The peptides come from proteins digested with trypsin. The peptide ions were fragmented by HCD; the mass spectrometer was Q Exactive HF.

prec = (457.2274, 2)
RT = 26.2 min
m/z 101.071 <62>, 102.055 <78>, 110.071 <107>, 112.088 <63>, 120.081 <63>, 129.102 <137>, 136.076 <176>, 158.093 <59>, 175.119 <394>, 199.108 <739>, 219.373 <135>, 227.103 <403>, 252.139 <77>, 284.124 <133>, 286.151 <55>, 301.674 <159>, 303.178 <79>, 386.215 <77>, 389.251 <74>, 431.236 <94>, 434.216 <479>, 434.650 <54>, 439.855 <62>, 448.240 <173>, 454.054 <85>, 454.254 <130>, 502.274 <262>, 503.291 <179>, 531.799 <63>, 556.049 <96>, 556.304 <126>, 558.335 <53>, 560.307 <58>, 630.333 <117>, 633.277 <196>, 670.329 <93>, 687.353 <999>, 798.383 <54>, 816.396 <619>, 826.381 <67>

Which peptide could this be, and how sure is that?
PEGQAQQR
Confidence in the match: 99%
Alternative assignments: none

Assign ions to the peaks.
y1 175.12; y2 303.18; y3 431.24; y4 502.27; y5 630.33; y6 687.35; y7 816.40; b2 227.10; b3 284.12; y1-NH3 158.09; y2-NH3 286.15; y6-NH3 670.33; y7-H2O 798.38; a2 199.11; immonium Q 101.07; immonium E 102.06; immonium R-NH3 112.09

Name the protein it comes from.
Y-box-binding protein 1 (YBX1, P67809), residues 178 to 185.